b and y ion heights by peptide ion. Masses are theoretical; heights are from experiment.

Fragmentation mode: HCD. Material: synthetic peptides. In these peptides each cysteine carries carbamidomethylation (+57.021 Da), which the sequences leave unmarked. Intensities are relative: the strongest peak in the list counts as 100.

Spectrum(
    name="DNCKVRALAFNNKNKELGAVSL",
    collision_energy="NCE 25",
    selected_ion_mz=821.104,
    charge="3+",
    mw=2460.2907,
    masses=[132.102,219.134,230.077,318.202,390.108,479.250,514.769,559.345,588.303,645.325,702.346,717.391,766.394,823.415,887.462,930.525,951.984,957.493,972.555,1008.526,1028.531,1037.036,1072.555,1122.089,1165.605,1175.599,1286.706],
    heights=[16,100,9,20,8,10,12,6,9,15,10,6,20,11,17,16,17,6,6,31,10,16,65,77,7,8,5],
    annotation=["y1","y2","b2","y3","b3","b8(2+)","b9(2+)","y6","b10(2+)","b11(2+)","b12(2+)","y13(2+)","b13(2+)","b14(2+)","b15(2+)","y9","b16(2+)","b8","y18(2+)","b17(2+)","b9","b18(2+)","b19(2+)","b20(2+)","b21(2+)","b10","y12"]
)

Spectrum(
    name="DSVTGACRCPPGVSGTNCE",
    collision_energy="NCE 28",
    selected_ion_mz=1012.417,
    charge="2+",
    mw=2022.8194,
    masses=[203.066,302.135,308.091,403.182,422.134,460.204,523.182,531.241,580.203,629.769,667.235,679.303,691.272,722.819,747.300,766.304,801.854,811.329,823.325,847.373,858.875,861.853,911.387,920.378,938.890,1007.403,1017.431,1104.456,1177.461,1201.509,1258.530,1333.562,1357.599,1444.631,1493.593,1501.652],
    heights=[5,5,65,13,34,2,10,7,18,3,61,4,3,3,2,8,3,7,5,39,4,15,4,34,14,100,98,20,8,3,11,7,48,10,5,2],
    annotation=["b2","b3","y2","b4","y3","b5","y4","b6","y5","b12(2+)","y6","b13(2+)","b7","b14(2+)","y13(2+)","y7","b16(2+)","y15(2+)","y8","b8","b17(2+)","y16(2+)","y17(2+)","y9","b18(2+)","b9","y10","b10","y11","b11","b12","y12","b13","b14","y13","b15"]
)

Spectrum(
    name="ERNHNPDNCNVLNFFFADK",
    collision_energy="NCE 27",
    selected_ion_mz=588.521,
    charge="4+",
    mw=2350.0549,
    masses=[147.113,262.140,326.152,333.177,379.821,417.836,432.191,444.716,450.858,480.245,489.213,537.253,569.228,575.590,626.250,651.296,651.297,675.784,732.326,774.382,789.347,862.882,863.375,888.425,1001.509],
    heights=[3,2,5,6,2,7,3,2,7,17,13,6,22,2,100,8,8,73,10,15,16,6,6,54,24],
    annotation=["y1","y2","b5(2+)","y3","b9(3+)","b10(3+)","b7(2+)","y7(2+)","b11(3+)","y4","b8(2+)","b4","b9(2+)","b14(3+)","b10(2+)","b5","y16(3+)","b11(2+)","b12(2+)","y6","b13(2+)","b14(2+)","b7","y7","y8"]
)

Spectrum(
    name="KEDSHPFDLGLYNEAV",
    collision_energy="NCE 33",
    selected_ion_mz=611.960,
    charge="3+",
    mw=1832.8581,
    masses=[118.086,189.123,258.145,299.135,318.166,373.172,421.196,432.209,460.204,478.709,535.251,563.762,597.263,620.304,687.838,694.315,701.836,758.857,823.378,841.384,858.897,956.411,1069.495,1126.516,1239.600,1402.664],
    heights=[31,30,1,1,2,4,1,1,1,9,6,61,20,100,12,1,33,30,11,2,2,4,3,8,9,1],
    annotation=["y1","y2","b2","b5(2+)","y3","b3","b7(2+)","y4","b4","b8(2+)","b9(2+)","b10(2+)","b5","b11(2+)","y12(2+)","b6","b12(2+)","b13(2+)","b14(2+)","b7","b15(2+)","b8","b9","b10","b11","b12"]
)

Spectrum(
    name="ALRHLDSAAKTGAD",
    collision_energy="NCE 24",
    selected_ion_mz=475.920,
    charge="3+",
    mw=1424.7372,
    masses=[134.045,185.128,205.082,239.648,296.190,353.703,360.680,397.219,432.738,478.288,491.246,562.283,582.828,621.315,633.320,646.857,706.399,720.352,835.379,935.506],
    heights=[16,4,4,9,17,100,5,32,20,28,9,30,4,10,14,11,4,33,18,4],
    annotation=["y1","b2","y2","b4(2+)","b5(2+)","b6(2+)","y8(2+)","b7(2+)","b8(2+)","b4","y5","y6","b11(2+)","y12(2+)","y7","b13(2+)","b6","y8","y9","b9"]
)

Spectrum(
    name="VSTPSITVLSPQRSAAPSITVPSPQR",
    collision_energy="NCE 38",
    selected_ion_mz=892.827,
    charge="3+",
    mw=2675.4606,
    masses=[175.119,187.108,400.230,584.315,585.324,683.383,784.431,785.440,846.463,846.968,889.979,890.484,946.521,947.026,984.547,996.055,1046.579,1047.084,1081.600,1082.609,1103.121,1146.637,1152.637,1187.652,1195.164,1310.706],
    heights=[57,17,24,100,31,23,28,12,40,32,35,44,60,81,12,48,69,87,53,24,26,20,18,9,43,15],
    annotation=["y1","b2","y3","y5","b6","y6","y7","b8","y16(2+)","b17(2+)","y17(2+)","b18(2+)","y18(2+)","b19(2+)","y9","y19(2+)","y20(2+)","b21(2+)","y10","b11","y21(2+)","y22(2+)","y11","b24(2+)","y23(2+)","y13"]
)

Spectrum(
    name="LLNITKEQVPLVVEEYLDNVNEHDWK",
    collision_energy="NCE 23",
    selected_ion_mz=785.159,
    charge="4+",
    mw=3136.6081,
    masses=[147.113,227.175,333.192,341.218,342.226,448.219,454.302,470.777,520.311,521.235,521.241,555.350,568.837,578.755,585.278,597.272,625.379,630.295,635.297,674.914,700.341,716.828,733.364,812.488,828.363,845.871,895.405,933.140,940.546,944.939,971.154,1001.481,1008.849,1039.615,1041.475,1050.008,1156.502,1249.751],
    heights=[4,36,16,14,2,2,7,13,14,3,3,10,9,1,3,1,7,1,3,7,100,4,4,3,5,13,30,5,18,18,46,8,5,35,4,67,4,2],
    annotation=["y1","b2","y2","b3","b6(2+)","y3","b4","b8(2+)","b9(2+)","y12(3+)","y8(2+)","b5","b10(2+)","y9(2+)","y4","y14(3+)","b11(2+)","y15(3+)","y10(2+)","b12(2+)","y17(3+)","y11(2+)","y18(3+)","b7","y6","y13(2+)","y14(2+)","y23(3+)","b8","y15(2+)","y24(3+)","y16(2+)","y25(3+)","b9","y8","y17(2+)","y9","b11"]
)

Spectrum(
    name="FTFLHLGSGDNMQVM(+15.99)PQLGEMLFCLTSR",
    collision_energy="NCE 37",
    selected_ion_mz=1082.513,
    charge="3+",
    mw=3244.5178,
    masses=[175.119,249.123,262.151,363.199,396.192,476.283,509.276,595.285,636.313,646.335,660.806,759.419,783.382,816.440,896.466,1027.506,1075.521,1156.549,1189.564,1213.570,1320.604,1326.654,1448.663,1551.766],
    heights=[40,11,19,24,11,10,12,14,31,36,15,35,51,18,23,31,20,15,43,100,32,54,20,80],
    annotation=["y1","b2","y2","y3","b3","y4","b4","b11(2+)","y5","b5","b12(2+)","b6","y6","b7","y7","y8","b10","y9","b11","y10","b12","y11","b13","y13"]
)

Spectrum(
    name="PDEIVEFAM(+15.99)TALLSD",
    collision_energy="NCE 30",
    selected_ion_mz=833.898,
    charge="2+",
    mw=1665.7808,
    masses=[134.045,213.087,221.077,334.161,342.130,447.245,455.214,554.282,683.325,830.393,901.430,1048.466,1220.550,1333.634],
    heights=[26,22,100,32,70,9,74,51,69,32,29,19,29,17],
    annotation=["y1","b2","y2","y3","b3","y4","b4","b5","b6","b7","b8","b9","b11","b12"]
)

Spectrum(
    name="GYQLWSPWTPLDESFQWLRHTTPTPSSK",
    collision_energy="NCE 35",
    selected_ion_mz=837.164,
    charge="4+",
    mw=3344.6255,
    masses=[147.113,221.092,234.145,349.151,418.230,462.235,519.277,616.330,648.314,717.378,735.346,743.043,769.907,843.442,886.958,951.479,955.484,1008.992,1042.521,1065.534,1111.585,1114.061,1164.585,1224.670,1257.624,1410.749,1538.807],
    heights=[28,48,21,100,89,15,8,50,11,25,11,16,7,6,14,20,7,23,6,8,12,68,29,8,11,13,7],
    annotation=["y1","b2","y2","b3","y4","b4","y5","y6","b5","y7","b6","y19(3+)","y13(2+)","y14(2+)","y15(2+)","y16(2+)","y9","y17(2+)","y26(3+)","y18(2+)","y10","y19(2+)","y20(2+)","y11","y21(2+)","y12","y13"]
)

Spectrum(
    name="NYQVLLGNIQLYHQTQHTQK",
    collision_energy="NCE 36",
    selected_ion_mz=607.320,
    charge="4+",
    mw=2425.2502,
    masses=[138.089,147.113,275.171,278.114,376.219,406.172,504.254,505.241,513.278,585.786,618.325,641.337,642.328,706.357,731.409,742.384,762.900,788.430,819.921,848.432,870.443,904.974,961.516,1007.502,1170.565,1283.649,1411.708],
    heights=[1,14,15,34,35,100,36,56,23,23,19,7,34,30,7,33,20,8,10,76,34,32,13,44,32,15,8],
    annotation=["y2(2+)","y1","y2","b2","y3","b3","y8(2+)","b4","y4","y9(2+)","b5","y5","y10(2+)","y11(2+)","b6","y6","y12(2+)","b7","y13(2+)","y14(2+)","y7","y15(2+)","y16(2+)","y8","y9","y10","y11"]
)

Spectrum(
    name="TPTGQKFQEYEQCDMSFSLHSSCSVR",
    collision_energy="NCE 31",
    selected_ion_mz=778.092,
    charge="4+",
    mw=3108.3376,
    masses=[175.119,199.108,261.129,300.155,357.177,416.690,485.235,509.254,516.748,521.250,590.282,590.785,608.282,613.330,633.798,655.307,695.314,699.319,719.336,756.832,760.399,832.373,836.847,888.457,900.877,937.404,945.457,965.398,965.901,971.086,1017.500,1032.489,1046.930,1179.557,1180.563,1266.590],
    heights=[33,61,6,10,10,45,17,21,17,10,18,24,34,8,39,18,98,51,9,60,36,100,73,17,31,13,31,31,17,11,24,54,14,20,19,18],
    annotation=["y1","b2","y4(2+)","b3","b4","y7(2+)","b5","b9(2+)","y9(2+)","y4","y10(2+)","b10(2+)","y5","b6","y11(2+)","b11(2+)","y6","y12(2+)","b12(2+)","y13(2+)","b7","y7","y14(2+)","b8","y15(2+)","y23(3+)","y8","y16(2+)","b16(2+)","y24(3+)","b9","y9","y17(2+)","y10","b10","y11"]
)

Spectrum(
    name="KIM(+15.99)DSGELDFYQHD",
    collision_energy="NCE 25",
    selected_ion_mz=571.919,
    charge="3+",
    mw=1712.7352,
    masses=[134.045,242.186,271.104,355.151,389.176,389.222,399.162,445.718,469.206,503.232,562.226,591.281,648.302,709.294,777.345,824.321,890.429,937.405,1005.456,1152.524],
    heights=[11,7,21,16,7,6,13,4,9,8,47,6,14,38,100,53,18,8,26,5],
    annotation=["y1","b2","y2","y5(2+)","b7(2+)","b3","y3","b8(2+)","y7(2+)","b9(2+)","y4","b5","b6","y5","b7","y6","b8","y7","b9","b10"]
)

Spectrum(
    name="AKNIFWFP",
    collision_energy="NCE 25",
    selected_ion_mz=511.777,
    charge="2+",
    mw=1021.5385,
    masses=[116.071,200.139,263.139,380.711,427.266,454.245,574.335,760.414,907.482],
    heights=[100,5,33,5,7,2,12,37,51],
    annotation=["y1","b2","y2","b6(2+)","b4","b7(2+)","b5","b6","b7"]
)